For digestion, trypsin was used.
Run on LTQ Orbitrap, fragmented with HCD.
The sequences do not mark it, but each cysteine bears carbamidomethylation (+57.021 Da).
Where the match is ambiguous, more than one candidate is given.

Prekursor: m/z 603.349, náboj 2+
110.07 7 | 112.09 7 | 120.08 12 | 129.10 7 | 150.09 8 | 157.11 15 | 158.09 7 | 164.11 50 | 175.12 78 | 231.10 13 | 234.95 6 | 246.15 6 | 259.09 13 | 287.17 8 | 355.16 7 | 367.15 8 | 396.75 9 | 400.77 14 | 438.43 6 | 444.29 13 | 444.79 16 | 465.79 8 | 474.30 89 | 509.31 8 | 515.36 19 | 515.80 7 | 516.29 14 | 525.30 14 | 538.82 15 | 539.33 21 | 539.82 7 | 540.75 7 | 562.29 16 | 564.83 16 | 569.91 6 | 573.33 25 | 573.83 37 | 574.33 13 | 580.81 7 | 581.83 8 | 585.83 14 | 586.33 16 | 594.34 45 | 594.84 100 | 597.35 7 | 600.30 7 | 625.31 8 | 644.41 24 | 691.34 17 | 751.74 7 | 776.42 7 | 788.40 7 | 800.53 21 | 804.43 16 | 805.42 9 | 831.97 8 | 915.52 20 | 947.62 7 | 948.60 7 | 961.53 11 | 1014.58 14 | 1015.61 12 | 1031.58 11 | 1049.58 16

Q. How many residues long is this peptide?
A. Peptide length = 9 residues.

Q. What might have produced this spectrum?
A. EEFK(me2)ELK(me2)AR (90%)

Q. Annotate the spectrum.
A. {"imm R-NH3": 112.09, "imm F": 120.08, "y1-H2O": 157.11, "y1-NH3": 158.09, "y1": 175.12, "a2": 231.10, "y2": 246.15, "b2": 259.09, "y6^2": 400.77, "y7-NH3^2": 465.79, "y7^2": 474.30, "y4": 515.36, "b8^2": 516.29, "y8^2": 538.82, "b4": 562.29, "parent-H2O^2": 594.34, "parent-NH3^2": 594.84, "y5": 644.41, "b5": 691.34, "a6": 776.42, "y6": 800.53, "b6": 804.43, "y7": 947.62, "b8": 1031.58}

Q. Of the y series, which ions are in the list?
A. y1, y2, y4, y5, y6, y7 and y8.

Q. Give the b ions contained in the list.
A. b2, b4, b5, b6 and b8.

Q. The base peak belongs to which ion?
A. Ion parent-NH3^2 is the peak at m/z 594.84: the whole peptide after loss of ammonia.